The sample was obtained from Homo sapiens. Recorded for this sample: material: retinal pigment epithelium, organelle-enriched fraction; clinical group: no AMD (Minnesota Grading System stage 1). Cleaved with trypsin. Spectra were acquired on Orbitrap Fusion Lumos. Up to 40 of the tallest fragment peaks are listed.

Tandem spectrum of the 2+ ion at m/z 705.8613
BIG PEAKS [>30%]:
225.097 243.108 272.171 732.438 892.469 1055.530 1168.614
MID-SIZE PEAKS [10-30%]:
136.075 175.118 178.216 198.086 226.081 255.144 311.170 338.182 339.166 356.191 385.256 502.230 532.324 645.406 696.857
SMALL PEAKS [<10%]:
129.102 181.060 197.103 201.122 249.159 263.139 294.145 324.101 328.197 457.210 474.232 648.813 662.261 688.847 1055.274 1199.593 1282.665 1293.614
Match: QNIYC[Carbamidomethyl]SLFLPR
Reliability: near certain
Monoisotopic mass: 1409.7126 Da
Mass error: -3.2 ppm
Source protein: Coiled-coil domain-containing protein 127 (CCDC127, Q96BQ5)
Residues the ladder does not order: none
Interpreted peaks:
Imm-Y	136.075
y1	175.118
int. SL	201.122
b2-H2O	225.097
b2-NH3	226.081
b2	243.108
y2-NH3	255.144
y2	272.171
int. YC[Carbamidomethyl]	324.101
a3	328.197
b3-H2O	338.182
b3-NH3	339.166
b3	356.191
y3	385.256
b4-NH3	502.230
y4	532.324
y5	645.406
b5-NH3	662.261
parent-H2O^2	696.857
y6	732.438
y7	892.469
y8	1055.530
y9	1168.614
y10	1282.665